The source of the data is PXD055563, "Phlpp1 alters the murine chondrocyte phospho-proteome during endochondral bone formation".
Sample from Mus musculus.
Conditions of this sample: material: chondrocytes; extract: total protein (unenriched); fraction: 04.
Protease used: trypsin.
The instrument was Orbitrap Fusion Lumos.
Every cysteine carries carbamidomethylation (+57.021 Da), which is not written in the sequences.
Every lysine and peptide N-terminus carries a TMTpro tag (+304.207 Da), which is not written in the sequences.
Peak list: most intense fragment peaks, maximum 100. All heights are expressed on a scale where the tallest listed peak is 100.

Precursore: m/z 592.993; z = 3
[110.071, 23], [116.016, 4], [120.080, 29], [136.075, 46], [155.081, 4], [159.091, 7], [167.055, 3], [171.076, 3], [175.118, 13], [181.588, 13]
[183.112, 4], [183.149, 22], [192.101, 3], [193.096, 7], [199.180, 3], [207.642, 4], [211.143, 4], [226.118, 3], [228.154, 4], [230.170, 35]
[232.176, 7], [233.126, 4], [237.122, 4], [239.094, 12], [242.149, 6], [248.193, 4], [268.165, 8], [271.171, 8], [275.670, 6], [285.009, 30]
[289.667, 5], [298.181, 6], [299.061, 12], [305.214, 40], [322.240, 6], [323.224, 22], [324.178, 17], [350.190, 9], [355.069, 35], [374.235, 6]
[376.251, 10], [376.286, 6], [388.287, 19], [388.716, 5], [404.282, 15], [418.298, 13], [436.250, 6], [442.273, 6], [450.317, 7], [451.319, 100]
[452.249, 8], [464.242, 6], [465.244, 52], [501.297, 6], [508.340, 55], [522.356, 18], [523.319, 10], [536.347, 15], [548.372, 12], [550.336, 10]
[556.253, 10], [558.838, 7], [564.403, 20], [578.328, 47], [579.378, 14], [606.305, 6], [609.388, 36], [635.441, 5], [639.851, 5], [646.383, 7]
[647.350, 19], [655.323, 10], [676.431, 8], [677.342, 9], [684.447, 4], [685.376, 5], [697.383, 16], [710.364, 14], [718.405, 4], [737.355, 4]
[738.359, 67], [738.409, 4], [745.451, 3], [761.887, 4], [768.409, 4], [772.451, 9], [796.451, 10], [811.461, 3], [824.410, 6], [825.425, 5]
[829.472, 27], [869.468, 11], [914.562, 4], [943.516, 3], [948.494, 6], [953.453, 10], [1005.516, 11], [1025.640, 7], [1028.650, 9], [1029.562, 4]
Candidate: CICPLGYTGK 0.99
Matched intensity: 40%
Cleavages seen: 8 of 9
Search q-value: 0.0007
From protein: Neurogenic locus notch homolog protein 2 (Notch2, O35516)
Observed mass: 1775.957 Da
Identified fragments:
y1 451.319
b3 738.359
y2 508.340
b1 465.244
b2 578.328
immonium Y 136.075
tag ion 305.214
y3 609.388
y5 829.472
a3 710.364
b6 1005.516
a2 550.336
y4 772.451
int PLG 268.165
b5 948.494
y5-H2O 811.461